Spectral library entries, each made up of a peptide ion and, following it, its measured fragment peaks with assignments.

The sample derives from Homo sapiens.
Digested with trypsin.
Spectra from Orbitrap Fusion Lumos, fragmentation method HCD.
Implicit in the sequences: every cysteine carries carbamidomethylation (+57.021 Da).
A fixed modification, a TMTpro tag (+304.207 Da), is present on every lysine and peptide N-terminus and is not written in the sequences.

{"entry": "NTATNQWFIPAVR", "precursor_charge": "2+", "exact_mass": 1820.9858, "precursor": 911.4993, "data": [[178.407, 100], [1661.857, 38], [1666.873, 37], [1660.856, 31], [1665.870, 24], [1664.865, 21], [442.277, 16, "y4"], [934.490, 12, "b6"], [175.119, 11, "y1"], [1659.859, 11], [902.989, 10, "p-NH3 2+"], [1380.725, 9, "b9"], [1267.639, 8, "b8"], [1403.740, 8, "y12"], [178.413, 8], [1302.693, 7, "y11"], [739.393, 6], [1231.656, 6, "y10"], [902.493, 6, "p-H2O 2+"], [425.250, 6, "y4-NH3"], [702.428, 5, "y6"], [591.343, 5, "b3"], [419.258, 5, "b1"], [1130.610, 5, "y9"], [1821.946, 5], [1517.786, 5], [1120.571, 4, "b7"], [888.510, 4, "y7"], [806.433, 4, "b5"], [230.170, 4], [305.214, 4, "intact tag"], [159.091, 4, "W immonium"], [1643.828, 4], [1590.820, 4], [1649.852, 4], [1592.834, 4], [889.488, 4], [555.361, 3, "y5"], [520.305, 3, "b2"], [1648.846, 3]]}
Match confidence: secure, 98%

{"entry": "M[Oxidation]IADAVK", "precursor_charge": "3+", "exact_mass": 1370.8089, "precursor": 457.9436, "data": [[451.320, 100, "y1"], [452.250, 83, "b1"], [565.334, 46, "b2"], [178.410, 36], [556.361, 32], [751.398, 29, "b4"], [278.684, 28], [555.358, 25], [550.389, 25, "y2"], [110.071, 23], [305.214, 23, "intact tag"], [418.299, 21], [687.400, 20, "b4-CH4SO"], [278.183, 20], [504.310, 17], [736.452, 15, "y4"], [120.081, 12], [269.173, 12], [822.435, 11, "b5"], [147.076, 11], [388.252, 11], [226.629, 10], [175.119, 10], [621.426, 9, "y3"], [376.252, 9], [404.283, 9], [501.336, 9, "b2-CH4SO"], [617.394, 9], [230.170, 8], [156.077, 8], [246.145, 8], [237.174, 7], [758.437, 7, "b5-CH4SO"], [641.336, 7], [318.690, 7], [537.340, 6, "a2"], [335.226, 6], [636.371, 5, "b3"], [187.071, 5, "internal AD"], [143.118, 5]]}
Match confidence: secure, 99%

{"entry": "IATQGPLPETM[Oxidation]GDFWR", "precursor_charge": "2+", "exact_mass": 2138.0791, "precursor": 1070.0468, "data": [[1038.048, 100, "p-CH4SO 2+"], [178.410, 85], [418.299, 40, "b1"], [508.266, 31, "y3"], [1657.796, 29, "y15-CH4SO"], [1914.951, 24], [985.600, 24, "b7"], [1357.653, 23, "y12-CH4SO"], [1919.971, 22], [489.336, 21, "b2"], [1090.494, 20, "y9-CH4SO"], [390.303, 19, "a1"], [718.442, 17, "b4"], [1918.966, 16], [775.463, 16, "b5"], [590.383, 16, "b3"], [737.336, 15], [1913.952, 15], [1300.632, 15, "y11-CH4SO"], [178.403, 14], [1586.760, 14, "y14-CH4SO"], [1917.963, 13], [1154.492, 11, "y9"], [305.214, 11, "intact tag"], [957.606, 10, "a7"], [1029.042, 9], [864.399, 8, "y7-CH4SO"], [175.119, 8, "y1"], [1421.651, 8, "y12"], [1485.713, 7, "y13-CH4SO"], [230.170, 7], [1721.796, 7, "y15"], [1468.687, 7], [821.357, 6], [1978.952, 5], [1125.694, 5], [1211.695, 5, "b9"], [1650.760, 5, "y14"], [680.313, 5, "y5"], [928.398, 5, "y7"]]}
Match confidence: secure, 99%